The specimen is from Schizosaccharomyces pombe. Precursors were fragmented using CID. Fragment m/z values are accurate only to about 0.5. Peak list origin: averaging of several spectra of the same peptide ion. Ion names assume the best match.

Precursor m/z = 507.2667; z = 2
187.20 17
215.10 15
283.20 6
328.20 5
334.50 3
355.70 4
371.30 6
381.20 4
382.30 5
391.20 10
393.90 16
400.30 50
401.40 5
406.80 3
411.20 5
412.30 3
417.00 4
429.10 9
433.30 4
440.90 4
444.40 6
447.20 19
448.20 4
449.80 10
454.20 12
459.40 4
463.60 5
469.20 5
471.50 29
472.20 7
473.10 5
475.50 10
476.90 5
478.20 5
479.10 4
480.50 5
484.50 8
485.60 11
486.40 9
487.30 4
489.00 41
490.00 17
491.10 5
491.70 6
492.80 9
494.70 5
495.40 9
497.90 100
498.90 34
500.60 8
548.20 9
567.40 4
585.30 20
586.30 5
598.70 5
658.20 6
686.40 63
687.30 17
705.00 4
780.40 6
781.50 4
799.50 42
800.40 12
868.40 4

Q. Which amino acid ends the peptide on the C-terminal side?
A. Lysine, K.

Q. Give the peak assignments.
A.
371.30 → y3 +HSK
585.30 → y5 +VD
686.40 → y6 +T
799.50 → y7 +I
400.30 → y7++
449.80 → y8++ +V
215.10 → b2 +DV
328.20 → b3 +I
780.40 → b7
469.20 → y4-NH3
567.40 → y5-H2O
411.20 → b4-H2O
187.20 → a2
497.90 → p-H2O++
586.30 → y5 M+1
687.30 → y6 M+1
800.40 → y7 M+1

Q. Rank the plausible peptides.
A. DVITVDHSK
Confidence: very strong
Next best: none

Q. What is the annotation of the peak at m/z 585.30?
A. The peak at m/z 585.30 comes from y5, that is, the last 5 residues (VDHSK), charge 1+.